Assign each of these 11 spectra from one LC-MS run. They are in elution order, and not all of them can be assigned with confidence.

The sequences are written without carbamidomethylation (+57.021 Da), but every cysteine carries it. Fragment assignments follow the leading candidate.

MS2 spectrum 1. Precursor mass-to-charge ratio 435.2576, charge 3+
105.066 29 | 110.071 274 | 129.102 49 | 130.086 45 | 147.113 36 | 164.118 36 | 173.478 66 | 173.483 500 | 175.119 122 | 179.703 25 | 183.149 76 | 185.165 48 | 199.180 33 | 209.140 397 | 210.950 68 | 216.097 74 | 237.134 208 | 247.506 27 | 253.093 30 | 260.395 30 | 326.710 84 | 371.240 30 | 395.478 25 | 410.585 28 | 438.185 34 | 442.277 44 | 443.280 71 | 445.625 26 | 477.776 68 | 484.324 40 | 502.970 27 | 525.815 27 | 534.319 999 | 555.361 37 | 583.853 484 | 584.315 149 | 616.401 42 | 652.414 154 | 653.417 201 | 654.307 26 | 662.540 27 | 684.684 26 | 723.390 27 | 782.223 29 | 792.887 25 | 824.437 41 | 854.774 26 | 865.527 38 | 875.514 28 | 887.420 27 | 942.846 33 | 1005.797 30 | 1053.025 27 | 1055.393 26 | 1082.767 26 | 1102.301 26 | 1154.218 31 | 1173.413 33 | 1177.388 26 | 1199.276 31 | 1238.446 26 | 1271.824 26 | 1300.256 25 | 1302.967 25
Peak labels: y1 +R 175.119, y6 584.315, y9^2+ +ITR 477.776, y10^2+ +I 534.319, y11^2+ +V 583.853, b2 +HV 237.134, y7-17 723.390, y8-17 824.437, a2 209.140, internal ITR 371.240, internal IITR 484.324, immonium H 110.071
Top hit: HVIITRPGAPSR (0.90)
Modified residues: none
Monoisotopic mass: 1302.7521 Da
Mass error: -0.8 ppm
Residues whose order the peaks leave open: I4-R6, P7-S11

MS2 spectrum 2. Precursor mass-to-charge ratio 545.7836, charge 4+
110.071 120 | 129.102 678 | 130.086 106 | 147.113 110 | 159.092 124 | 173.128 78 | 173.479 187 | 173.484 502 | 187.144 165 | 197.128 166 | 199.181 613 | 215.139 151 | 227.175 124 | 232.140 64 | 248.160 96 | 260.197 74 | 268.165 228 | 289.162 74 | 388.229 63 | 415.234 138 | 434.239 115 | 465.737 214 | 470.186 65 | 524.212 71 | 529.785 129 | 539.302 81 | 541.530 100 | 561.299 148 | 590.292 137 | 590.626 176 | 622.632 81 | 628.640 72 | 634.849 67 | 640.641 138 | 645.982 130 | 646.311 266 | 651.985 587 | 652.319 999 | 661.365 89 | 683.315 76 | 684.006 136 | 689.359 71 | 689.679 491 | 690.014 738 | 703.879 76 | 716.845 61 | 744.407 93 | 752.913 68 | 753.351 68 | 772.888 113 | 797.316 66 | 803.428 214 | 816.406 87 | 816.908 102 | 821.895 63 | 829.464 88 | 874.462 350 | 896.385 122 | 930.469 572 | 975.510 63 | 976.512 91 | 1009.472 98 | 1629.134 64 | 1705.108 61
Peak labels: y1 +K 147.113, y2 +T 248.160, y3 +W 434.239, y5 +NI 661.365, y8 +PGD 930.469, y8^2+ 465.737, y9^2+ +K 529.785, y14^2+ 772.888, y15^2+ +S 816.406, y16^3+ +H 590.292, y18^3+ +AN 651.985, y19^3+ +L 689.679, b2 +IL 227.175, y1-18 129.102, y1-17 130.086, a2 199.181, prec-17^4+ 541.530, internal PGDNIW 683.315, immonium H 110.071, immonium W 159.092, y16^3+ iso1 590.626, y18^3+ iso1 652.319, y19^3+ iso1 690.014, y15^2+ iso1 816.908
Top hit: ILANHSDNSAVKPGDNIWTK (0.99)
Modified residues: none
Monoisotopic mass: 2179.1022 Da
Mass error: +1.4 ppm
Residues whose order the peaks leave open: A3-N4, D7-V11, P13-D15, N16-I17

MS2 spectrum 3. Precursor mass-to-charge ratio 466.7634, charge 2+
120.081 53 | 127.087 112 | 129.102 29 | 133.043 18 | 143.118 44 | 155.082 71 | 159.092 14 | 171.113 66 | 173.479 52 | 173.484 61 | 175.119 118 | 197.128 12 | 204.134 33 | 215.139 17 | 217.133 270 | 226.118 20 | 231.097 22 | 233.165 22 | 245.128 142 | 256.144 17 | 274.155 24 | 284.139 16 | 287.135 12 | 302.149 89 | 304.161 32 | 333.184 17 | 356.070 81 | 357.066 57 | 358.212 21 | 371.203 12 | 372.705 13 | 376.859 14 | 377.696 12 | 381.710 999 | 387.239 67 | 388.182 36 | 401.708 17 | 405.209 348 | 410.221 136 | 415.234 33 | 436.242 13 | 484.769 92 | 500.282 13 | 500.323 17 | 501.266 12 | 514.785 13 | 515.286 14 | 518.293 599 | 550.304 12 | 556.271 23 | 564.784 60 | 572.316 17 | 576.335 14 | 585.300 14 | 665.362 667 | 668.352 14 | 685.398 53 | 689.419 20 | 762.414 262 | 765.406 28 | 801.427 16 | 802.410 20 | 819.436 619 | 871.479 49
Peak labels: y1 +R 175.119, y2 +E 304.161, y3 +T 405.209, y4 +I 518.293, y5 +F 665.362, y5^2+ 333.184, y6 +P 762.414, y6^2+ 381.710, y7 +G 819.436, y7^2+ 410.221, b2 +IG 171.113, b4 +PF 415.234, y2-17 287.135, y3-17 388.182, y4-18 500.282, y4-17 501.266, y6-18^2+ 372.705, y7-18 801.427, y7-17 802.410, y7-17^2+ 401.708, a2 143.118, a4 387.239, internal GP-28 127.087, internal GP 155.082, internal IT-18 197.128, internal IT 215.139, internal PF-28 217.133, internal TE 231.097, internal PF 245.128, internal GPF 302.149, internal PFI 358.212, immonium F 120.081
Top hit: IGPFITER (0.99)
Modified residues: none
Monoisotopic mass: 931.5127 Da
Mass error: -0.5 ppm
Residues whose order the peaks leave open: none

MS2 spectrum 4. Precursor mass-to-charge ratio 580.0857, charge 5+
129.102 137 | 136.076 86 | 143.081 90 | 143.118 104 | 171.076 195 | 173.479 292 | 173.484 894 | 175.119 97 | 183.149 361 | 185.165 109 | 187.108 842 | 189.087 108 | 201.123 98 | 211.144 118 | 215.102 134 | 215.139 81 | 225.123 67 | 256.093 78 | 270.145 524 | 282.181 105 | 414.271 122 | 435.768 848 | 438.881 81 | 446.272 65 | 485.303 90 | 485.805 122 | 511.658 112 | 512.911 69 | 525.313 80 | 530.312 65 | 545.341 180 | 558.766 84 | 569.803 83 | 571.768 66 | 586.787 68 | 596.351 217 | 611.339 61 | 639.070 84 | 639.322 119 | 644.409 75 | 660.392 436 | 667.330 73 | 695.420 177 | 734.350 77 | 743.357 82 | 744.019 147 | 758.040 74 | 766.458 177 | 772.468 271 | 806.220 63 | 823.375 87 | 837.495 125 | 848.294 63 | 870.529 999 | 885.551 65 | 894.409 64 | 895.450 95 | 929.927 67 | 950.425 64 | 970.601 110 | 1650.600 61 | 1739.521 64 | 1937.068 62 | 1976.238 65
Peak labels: y4 525.313, y5 +A 596.351, y6 +V 695.420, y7 +A 766.458, y8 +A 837.495, y22^3+ 744.019, b2 +DV 215.102, y1-18 129.102, b14-17^2+ 734.350, a2 187.108
Top hit: DVEPLIAEQHSGAHDGATCAAAVAQHLK (0.90)
Modified residues: only the fixed ones
Monoisotopic mass: 2895.3934 Da
Mass error: -0.4 ppm
Residues whose order the peaks leave open: D1-V2, E3-I6, A7-A20, Q25-K28

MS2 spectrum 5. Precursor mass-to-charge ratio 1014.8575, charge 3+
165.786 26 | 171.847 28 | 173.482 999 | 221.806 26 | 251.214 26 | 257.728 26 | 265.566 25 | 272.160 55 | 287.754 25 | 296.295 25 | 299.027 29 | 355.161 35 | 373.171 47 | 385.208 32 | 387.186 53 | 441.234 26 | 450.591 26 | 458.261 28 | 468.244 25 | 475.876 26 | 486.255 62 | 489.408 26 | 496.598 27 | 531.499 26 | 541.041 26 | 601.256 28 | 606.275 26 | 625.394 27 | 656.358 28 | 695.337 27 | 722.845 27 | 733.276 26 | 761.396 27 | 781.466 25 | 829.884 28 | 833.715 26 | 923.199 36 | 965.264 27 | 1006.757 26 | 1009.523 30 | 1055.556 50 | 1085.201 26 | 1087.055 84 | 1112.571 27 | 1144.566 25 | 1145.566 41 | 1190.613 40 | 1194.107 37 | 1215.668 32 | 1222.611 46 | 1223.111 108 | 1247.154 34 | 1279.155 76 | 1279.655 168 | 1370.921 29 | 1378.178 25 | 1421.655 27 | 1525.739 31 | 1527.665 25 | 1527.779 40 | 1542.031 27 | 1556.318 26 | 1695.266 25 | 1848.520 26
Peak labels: y21^2+ 1087.055, y22^2+ +D 1144.566, y23^2+ +V 1194.107, y24^2+ +G 1222.611, y25^2+ +L 1279.155, b4 373.171, b5 +I 486.255, b7 +LG 656.358, y22-64^2+ 1112.571, y24-64^2+ 1190.613, y25-64^2+ 1247.154, b4-18 355.161, b5-18 468.244, a5 458.261, y24^2+ iso1 1223.111, y25^2+ iso1 1279.655
Top hit: VDTGILGVDPATAAAKPYIASM[+15.9949]GIYVM[+15.9949]SAK (0.60)

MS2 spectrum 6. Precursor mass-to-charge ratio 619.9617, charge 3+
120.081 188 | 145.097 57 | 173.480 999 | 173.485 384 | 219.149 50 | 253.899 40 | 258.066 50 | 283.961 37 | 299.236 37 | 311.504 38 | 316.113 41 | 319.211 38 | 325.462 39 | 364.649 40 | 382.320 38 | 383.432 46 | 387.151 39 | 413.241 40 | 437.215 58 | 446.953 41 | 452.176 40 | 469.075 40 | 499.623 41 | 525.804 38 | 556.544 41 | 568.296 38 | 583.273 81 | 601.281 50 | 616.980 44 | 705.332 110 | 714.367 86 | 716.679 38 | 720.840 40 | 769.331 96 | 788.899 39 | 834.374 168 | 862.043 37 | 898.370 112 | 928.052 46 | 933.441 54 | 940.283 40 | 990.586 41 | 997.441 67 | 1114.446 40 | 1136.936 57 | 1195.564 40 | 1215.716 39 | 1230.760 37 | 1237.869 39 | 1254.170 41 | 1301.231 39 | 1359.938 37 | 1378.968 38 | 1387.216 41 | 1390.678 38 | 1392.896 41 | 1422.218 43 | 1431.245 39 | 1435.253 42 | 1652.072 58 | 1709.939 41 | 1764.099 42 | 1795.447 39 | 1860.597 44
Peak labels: y3 +FDR 437.215, y6 +GM[+15.9949]Q 769.331, y7 +E 898.370, y8 +V 997.441, b6 601.281, b7 +I 714.367, y6-64 705.332, y7-64 834.374, y8-64 933.441, b6-18 583.273, a2 145.097, internal AED 316.113, internal AEDA 387.151, internal DALI 413.241, immonium F 120.081
Top hit: TAEDALIFVEGM[+15.9949]QFDR (0.90)
Modified residues: oxidation on M12
Monoisotopic mass: 1856.8615 Da
Mass error: +1.0 ppm
Residues whose order the peaks leave open: T1-L6, G11-Q13, F14-R16

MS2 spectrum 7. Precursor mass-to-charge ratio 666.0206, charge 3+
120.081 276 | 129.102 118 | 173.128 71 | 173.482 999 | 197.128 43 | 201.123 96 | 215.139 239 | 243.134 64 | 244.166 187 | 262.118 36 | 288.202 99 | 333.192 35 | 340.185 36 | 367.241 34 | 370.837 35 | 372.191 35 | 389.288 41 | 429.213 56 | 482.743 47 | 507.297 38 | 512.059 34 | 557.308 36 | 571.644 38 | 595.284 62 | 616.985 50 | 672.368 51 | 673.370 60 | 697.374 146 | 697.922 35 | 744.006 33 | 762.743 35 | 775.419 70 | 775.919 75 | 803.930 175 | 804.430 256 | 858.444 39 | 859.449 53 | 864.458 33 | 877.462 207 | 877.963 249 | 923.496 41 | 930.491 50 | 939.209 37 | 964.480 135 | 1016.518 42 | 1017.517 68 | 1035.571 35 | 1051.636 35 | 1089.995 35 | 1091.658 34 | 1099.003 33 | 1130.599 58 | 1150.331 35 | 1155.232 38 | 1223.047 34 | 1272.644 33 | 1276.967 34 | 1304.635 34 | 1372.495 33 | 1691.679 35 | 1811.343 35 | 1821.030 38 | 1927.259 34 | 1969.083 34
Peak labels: y2 +PK 244.166, y8 964.480, y8^2+ 482.743, y12^2+ 697.374, y14^2+ +GV 775.419, y15^2+ +G 803.930, y16^2+ +F 877.462, b2 +EL 243.134, y1-18 129.102, b3-18 372.191, b4-18 429.213, a2 215.139, internal FGG 262.118, internal PLE 340.185, immonium F 120.081, y14^2+ iso1 775.919, y15^2+ iso1 804.430, y16^2+ iso1 877.963
Top hit: ELFGGVSTLKPLESYMPK (0.90)
Modified residues: none
Monoisotopic mass: 1995.0387 Da
Mass error: +0.6 ppm
Residues whose order the peaks leave open: E1-L2, G5-V6, S7-K10, P11-M16, P17-K18

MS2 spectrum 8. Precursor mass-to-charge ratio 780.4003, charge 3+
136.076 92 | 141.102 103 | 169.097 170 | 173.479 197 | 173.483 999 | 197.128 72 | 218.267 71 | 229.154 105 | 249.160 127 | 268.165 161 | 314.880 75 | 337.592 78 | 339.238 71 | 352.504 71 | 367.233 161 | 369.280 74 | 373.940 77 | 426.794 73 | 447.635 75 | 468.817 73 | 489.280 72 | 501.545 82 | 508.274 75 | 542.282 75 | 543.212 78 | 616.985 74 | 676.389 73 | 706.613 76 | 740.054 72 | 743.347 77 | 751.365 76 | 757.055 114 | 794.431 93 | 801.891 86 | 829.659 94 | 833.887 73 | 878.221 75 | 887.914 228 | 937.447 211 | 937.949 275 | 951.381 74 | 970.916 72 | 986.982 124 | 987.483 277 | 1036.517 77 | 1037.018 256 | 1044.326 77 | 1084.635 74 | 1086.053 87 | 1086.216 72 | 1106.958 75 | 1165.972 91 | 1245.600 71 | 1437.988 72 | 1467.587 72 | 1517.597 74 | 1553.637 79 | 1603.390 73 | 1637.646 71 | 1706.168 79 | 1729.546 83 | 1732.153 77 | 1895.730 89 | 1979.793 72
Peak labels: y12^2+ 751.365, y13^2+ +T 801.891, y15^2+ +GD 887.914, y16^2+ +V 937.447, y17^2+ +V 986.982, y18^2+ +V 1036.517, y19^2+ +V 1086.053, b2 +AP 169.097, b3 +V 268.165, b4 +V 367.233, a2 141.102, a4 339.238, y16^2+ iso1 937.949, y17^2+ iso1 987.483
Top hit: APVVVVGDTHGQFHDLMEIFK (0.90)
Modified residues: none
Monoisotopic mass: 2338.1780 Da
Mass error: +0.5 ppm
Residues whose order the peaks leave open: A1-P2, G7-D8, H10-K21

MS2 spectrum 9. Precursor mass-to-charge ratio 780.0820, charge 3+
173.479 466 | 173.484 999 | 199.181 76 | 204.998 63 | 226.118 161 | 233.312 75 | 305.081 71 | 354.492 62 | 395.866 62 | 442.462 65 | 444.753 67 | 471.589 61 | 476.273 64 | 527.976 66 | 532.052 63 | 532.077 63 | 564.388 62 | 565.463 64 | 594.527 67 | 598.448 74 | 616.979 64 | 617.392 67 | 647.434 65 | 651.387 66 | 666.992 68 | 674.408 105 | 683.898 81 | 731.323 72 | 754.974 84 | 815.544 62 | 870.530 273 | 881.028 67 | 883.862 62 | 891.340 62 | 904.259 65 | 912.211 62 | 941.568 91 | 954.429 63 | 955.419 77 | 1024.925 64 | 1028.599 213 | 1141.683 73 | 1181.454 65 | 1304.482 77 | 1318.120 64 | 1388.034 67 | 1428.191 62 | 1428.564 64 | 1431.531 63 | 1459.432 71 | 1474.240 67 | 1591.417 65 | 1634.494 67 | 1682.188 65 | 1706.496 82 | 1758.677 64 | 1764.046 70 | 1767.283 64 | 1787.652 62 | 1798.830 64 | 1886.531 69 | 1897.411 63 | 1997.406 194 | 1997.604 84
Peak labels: y4 476.273, y6 +VV 674.408, y8 +PV 870.530, y9 +A 941.568, y10 +S 1028.599, y11 +L 1141.683, y13^2+ +PQ 683.898, b9-18 954.429, b9-17 955.419, a2 199.181
Top hit: ILGWNDDGTPQLSAPVVVELSK (0.90)
Modified residues: none
Monoisotopic mass: 2337.2216 Da
Mass error: +1.1 ppm
Residues whose order the peaks leave open: I1-T9, P10-Q11, P15-V16, E19-K22

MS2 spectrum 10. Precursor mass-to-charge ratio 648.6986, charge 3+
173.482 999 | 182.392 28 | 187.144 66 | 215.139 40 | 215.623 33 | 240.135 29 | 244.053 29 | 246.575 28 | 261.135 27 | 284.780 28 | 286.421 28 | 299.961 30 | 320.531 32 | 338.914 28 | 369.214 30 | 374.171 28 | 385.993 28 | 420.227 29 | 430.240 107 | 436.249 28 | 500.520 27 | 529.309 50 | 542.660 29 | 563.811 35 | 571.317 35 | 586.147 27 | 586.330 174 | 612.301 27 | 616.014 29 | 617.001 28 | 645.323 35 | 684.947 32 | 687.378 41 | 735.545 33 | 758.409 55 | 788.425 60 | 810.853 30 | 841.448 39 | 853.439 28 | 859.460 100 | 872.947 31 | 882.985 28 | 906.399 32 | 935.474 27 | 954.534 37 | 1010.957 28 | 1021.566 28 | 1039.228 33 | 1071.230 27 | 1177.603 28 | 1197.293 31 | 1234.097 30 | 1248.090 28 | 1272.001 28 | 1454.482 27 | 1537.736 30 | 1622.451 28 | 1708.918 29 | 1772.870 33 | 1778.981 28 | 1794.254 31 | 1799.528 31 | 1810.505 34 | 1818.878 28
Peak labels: y4 430.240, y4^2+ 215.623, y5 +V 529.309, y6 +G 586.330, y7 +T 687.378, b2 +IT 215.139, b7 788.425, b8 +A 859.460, b8-18 841.448, b9-18 954.534, a2 187.144, internal PEF 374.171, internal PEFLSA 645.323
Top hit: ITPEFLSALIATTGVPSAR (0.90)
Modified residues: none
Monoisotopic mass: 1943.0728 Da
Mass error: +0.6 ppm
Residues whose order the peaks leave open: I1-T2, P3-S7, L9-T12, P16-R19

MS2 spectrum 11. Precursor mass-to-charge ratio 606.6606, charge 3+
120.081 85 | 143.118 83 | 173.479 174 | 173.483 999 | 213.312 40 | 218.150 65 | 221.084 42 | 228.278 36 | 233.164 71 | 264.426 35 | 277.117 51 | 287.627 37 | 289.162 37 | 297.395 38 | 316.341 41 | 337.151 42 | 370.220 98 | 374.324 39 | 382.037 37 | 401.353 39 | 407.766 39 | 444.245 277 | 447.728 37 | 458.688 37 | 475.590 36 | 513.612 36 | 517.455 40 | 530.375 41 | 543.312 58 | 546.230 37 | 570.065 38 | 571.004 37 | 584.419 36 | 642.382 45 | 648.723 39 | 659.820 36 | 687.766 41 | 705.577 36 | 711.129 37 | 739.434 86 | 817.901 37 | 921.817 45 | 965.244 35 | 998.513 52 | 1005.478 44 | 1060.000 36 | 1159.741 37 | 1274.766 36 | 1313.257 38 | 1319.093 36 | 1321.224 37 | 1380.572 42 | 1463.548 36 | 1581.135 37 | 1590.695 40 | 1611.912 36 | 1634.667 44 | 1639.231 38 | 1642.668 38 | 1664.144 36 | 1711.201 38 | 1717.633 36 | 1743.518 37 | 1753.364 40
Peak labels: y2 +AK 218.150, y4 +PE 444.245, y5 +V 543.312, y6 +V 642.382, y7 +P 739.434, y7^2+ 370.220, y10 +GDS 998.513, a2 143.118, immonium F 120.081
Top hit: GLFEIFLGDSPVVPEAK (0.90)
Modified residues: none
Monoisotopic mass: 1816.9611 Da
Mass error: -0.6 ppm
Residues whose order the peaks leave open: G1-L7, G8-S10, P14-E15, A16-K17

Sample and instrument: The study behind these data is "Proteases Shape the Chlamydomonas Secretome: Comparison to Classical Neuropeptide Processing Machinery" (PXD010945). The sample is from Chlamydomonas reinhardtii. enzyme=trypsin. MS/MS on Orbitrap Fusion, fragmentation by HCD.